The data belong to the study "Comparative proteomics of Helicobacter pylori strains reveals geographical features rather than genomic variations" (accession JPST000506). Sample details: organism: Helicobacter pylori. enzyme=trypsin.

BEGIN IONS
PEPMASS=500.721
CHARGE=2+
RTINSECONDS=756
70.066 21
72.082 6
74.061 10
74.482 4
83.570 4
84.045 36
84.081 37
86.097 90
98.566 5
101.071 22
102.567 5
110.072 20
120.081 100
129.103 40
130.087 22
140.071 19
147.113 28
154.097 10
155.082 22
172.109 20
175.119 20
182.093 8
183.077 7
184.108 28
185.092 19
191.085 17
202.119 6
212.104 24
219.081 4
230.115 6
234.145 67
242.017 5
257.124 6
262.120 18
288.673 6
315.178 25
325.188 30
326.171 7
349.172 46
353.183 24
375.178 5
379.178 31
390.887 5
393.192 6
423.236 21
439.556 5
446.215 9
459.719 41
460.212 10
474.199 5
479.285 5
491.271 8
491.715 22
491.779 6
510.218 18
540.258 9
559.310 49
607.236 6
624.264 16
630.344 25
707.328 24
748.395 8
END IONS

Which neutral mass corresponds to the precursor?
999.427 Da, calculated as (m/z − 1.00728) × 2.

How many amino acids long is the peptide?
Its length is 8 residues.

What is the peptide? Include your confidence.
QTFNMGM(ox)R
ID confidence: 95%

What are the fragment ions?
74.061	imm T
84.045	imm Q-17
101.071	a1
120.081	imm F
175.119	y1
202.119	a2
212.104	b2-18
230.115	b2
315.178	y3-64
379.178	y3
474.199	b4-17
491.715	precursor-18(2+)
510.218	y4
607.236	y5-17
624.264	y5

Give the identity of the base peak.
You are looking at imm F at m/z 120.081, which corresponds to the immonium ion of phenylalanine.